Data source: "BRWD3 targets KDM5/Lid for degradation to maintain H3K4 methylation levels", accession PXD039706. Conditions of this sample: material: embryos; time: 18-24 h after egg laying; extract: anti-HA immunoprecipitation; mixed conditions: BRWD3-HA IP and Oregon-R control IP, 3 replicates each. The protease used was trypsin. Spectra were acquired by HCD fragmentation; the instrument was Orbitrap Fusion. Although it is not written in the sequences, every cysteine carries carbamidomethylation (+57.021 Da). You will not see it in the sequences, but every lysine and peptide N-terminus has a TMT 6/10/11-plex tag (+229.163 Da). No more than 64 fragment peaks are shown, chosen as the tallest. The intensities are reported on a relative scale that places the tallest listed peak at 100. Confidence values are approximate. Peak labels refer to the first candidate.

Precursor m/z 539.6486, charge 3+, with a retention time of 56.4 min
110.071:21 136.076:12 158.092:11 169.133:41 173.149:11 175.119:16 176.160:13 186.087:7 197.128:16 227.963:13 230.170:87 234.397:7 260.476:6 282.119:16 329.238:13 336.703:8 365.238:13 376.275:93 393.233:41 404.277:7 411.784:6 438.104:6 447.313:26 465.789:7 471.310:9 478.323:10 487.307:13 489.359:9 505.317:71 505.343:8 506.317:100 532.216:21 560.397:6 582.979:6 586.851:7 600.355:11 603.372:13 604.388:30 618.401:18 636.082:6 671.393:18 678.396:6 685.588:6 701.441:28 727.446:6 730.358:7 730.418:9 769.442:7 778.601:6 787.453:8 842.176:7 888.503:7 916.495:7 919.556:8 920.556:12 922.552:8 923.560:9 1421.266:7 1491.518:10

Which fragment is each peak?
y1+ +K = 376.275 | y2+ +E = 505.317 | y3+ +V = 604.388 | y4+ +P = 701.441 | b1+ +Y = 393.233 | b2+ +L = 506.317 | b3+ +P = 603.372 | b5+ +PS = 787.453 | b6+ +E = 916.495 | y2-H2O+ = 487.307 | b5-H2O+ = 769.442 | a1+ = 365.238 | a2+ = 478.323 | a6+ = 888.503 | int(PV-CO) = 169.133 | int(PV) = 197.128 | imm Y = 136.076 | cleaved tag = 230.170

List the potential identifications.
YLPPSEPVEK
How sure: very high

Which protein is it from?
RE24507p (BcDNA:RE24507, Q8SWU6), residues 231 to 240.

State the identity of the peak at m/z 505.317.
The peak at m/z 505.317 is assigned to y2+, which represents the last 2 residues (EK), charge 1+.

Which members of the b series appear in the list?
b1, b2, b3, b5 and b6.

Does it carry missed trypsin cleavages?
No.